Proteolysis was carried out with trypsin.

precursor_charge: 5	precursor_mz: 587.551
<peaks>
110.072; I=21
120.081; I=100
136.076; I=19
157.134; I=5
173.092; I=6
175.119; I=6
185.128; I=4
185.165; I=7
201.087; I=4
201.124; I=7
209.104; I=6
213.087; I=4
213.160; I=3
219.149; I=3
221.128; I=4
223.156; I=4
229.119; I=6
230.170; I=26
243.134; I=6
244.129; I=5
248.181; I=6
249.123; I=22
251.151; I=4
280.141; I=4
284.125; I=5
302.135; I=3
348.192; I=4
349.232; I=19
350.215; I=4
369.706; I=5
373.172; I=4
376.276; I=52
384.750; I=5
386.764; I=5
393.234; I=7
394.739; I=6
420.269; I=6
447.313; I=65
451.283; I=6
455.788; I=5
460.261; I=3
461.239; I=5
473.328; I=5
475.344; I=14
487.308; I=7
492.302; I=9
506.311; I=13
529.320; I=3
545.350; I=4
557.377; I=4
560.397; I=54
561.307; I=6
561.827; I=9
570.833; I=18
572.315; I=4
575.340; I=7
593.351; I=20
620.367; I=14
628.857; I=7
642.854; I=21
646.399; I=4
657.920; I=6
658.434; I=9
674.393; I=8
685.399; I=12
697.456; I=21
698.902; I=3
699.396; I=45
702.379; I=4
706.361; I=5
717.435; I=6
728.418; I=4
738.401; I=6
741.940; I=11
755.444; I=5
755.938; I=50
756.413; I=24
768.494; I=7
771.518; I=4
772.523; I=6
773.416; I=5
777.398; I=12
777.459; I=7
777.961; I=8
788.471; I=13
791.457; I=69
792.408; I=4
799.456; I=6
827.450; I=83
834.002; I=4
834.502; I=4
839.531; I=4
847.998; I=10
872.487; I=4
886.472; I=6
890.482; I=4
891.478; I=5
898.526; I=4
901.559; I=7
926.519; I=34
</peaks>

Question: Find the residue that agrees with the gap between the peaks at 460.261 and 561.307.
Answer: They sit 101.046 apart, and that matches threonine (T) (residue mass 101.048).

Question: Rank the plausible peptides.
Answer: (tmt)-TETLPDREILLAIVETAAAHLAK(tmt), very high

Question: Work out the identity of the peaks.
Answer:
- b12++, 791.457
- y2+, 447.313
- y3+, 560.397
- y1+, 376.276
- b11++, 755.938
- b10++, 699.396
- intact tag, 230.170
- imm. H, 110.072
- b9++, 642.854
- y4+, 697.456
- y4++, 349.232
- y9++, 570.833
- y10++, 620.367
- y8++, 506.311
- b13++, 847.998
- y9-H2O++, 561.827
- b4+, 674.393
- internal VE-CO, 201.124
- internal IV-CO, 185.165
- y5+, 768.494
- b3+, 561.307
- internal VE, 229.119
- internal TA, 173.092
- internal EI, 243.134
- b6+, 886.472
- internal AH, 209.104
- y6++, 420.269
- y7++, 455.788
- y5++, 384.750
- internal TAA, 244.129
- internal LA-CO, 157.134
- internal ETA-H2O, 284.125
- internal HL, 251.151
- internal HL-CO, 223.156
- a4+, 646.399
- internal LA, 185.128
- internal AAH, 280.141
- internal ETAA, 373.172
- internal PD, 213.087
- y6+, 839.531
- b2+, 460.261
- internal IV, 213.160
- internal ETA, 302.135

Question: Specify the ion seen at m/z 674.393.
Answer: m/z 674.393, ion b4+, the first 4 residues (TETL), charge 1+.

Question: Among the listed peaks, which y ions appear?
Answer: y1, y2, y3, y4, y5, y6, y7, y8, y9 and y10.

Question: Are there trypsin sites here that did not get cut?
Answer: 1 skipped, after R7.

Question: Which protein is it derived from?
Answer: PD-(D/E)XK endonuclease-like domain-containing protein (Synpcc7942_1156, Q31P33), residues 656 to 678; number of other genes with the same peptide: 1.